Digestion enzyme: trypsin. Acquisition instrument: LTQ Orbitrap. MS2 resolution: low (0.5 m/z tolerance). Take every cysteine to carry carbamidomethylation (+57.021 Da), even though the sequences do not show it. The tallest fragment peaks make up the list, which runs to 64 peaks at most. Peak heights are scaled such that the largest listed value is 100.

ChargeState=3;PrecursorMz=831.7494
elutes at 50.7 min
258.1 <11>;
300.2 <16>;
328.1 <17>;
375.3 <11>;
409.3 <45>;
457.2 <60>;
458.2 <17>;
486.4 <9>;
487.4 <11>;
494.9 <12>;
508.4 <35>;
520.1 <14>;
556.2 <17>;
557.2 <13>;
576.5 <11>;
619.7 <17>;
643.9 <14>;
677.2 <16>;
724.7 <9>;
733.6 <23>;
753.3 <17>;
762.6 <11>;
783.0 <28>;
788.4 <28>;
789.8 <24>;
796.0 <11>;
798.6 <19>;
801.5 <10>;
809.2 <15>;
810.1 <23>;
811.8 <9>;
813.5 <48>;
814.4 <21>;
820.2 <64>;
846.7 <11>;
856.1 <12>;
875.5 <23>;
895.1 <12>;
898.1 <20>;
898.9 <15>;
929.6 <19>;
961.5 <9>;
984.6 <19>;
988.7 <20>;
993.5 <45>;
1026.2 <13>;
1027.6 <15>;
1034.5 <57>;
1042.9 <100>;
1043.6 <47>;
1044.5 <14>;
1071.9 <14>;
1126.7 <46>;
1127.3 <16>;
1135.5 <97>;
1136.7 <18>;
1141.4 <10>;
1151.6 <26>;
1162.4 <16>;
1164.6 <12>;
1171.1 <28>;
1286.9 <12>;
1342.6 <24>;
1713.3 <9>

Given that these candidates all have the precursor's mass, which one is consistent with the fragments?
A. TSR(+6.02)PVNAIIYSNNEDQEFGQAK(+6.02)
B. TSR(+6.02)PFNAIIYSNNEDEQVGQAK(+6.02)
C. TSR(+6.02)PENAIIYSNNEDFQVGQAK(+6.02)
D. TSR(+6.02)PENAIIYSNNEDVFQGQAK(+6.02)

TSR(+6.02)PENAIIYSNNEDFQVGQAK(+6.02) (C). b and y ions matched to peaks: 8 for A, 9 for B, 26 for C and 23 for D.

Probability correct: 0.99
What each peak is: 409.3 is y4; 494.9 is b9++; 508.4 is y5; 576.5 is b10++; 677.2 is b12++; 753.3 is y13++; 798.6 is b14++; 810.1 is y14++; 856.1 is b15++; 875.5 is b8; 929.6 is b16++; 984.6 is b17-H2O++; 988.7 is b9; 993.5 is b17++; 1027.6 is y9; 1034.5 is b18-H2O++ or b18-NH3++; 1042.9 is b18++; 1071.9 is y19++ or b19++; 1126.7 is b20-H2O++; 1135.5 is b20++; 1141.4 is y10; 1151.6 is b10; 1171.1 is b21++; 1342.6 is y12